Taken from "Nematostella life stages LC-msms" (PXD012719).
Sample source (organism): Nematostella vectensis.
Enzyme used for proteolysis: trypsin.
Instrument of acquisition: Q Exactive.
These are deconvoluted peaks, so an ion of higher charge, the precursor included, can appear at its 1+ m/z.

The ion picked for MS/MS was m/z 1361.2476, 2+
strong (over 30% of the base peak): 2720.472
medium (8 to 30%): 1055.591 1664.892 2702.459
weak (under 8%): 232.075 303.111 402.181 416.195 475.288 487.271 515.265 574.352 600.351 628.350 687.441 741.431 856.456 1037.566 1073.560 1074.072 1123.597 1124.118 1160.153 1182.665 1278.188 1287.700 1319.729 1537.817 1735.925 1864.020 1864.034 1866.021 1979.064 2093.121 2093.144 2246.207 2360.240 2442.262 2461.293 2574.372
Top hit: AC(cam)AVLLLDKAPTFHHM(ox)QVLVNTVK, probability 0.85
Mods: carbamidomethylation on C2 and oxidation on M16
Theoretical neutral mass: 2720.4506 Da
Mass error: +11.0 ppm
Bonds covered: 9 of 23
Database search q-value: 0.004
Protein match: Vitellogenin (NEMVEDRAFT_v1g205229, A7S177)
Residues: 633-656
Organism: Nematostella vectensis
Precursor neutral mass: 2720.481 Da
Explained peaks: 1055.591 b10+ | 628.350 b6+ | 515.265 b5+ | 303.111 b3+ | 402.181 b4+ | 741.431 b7+ | 1537.817 b14+ | 856.456 b8+ | 600.351 a6+ | 487.271 a5+ | 232.075 b2+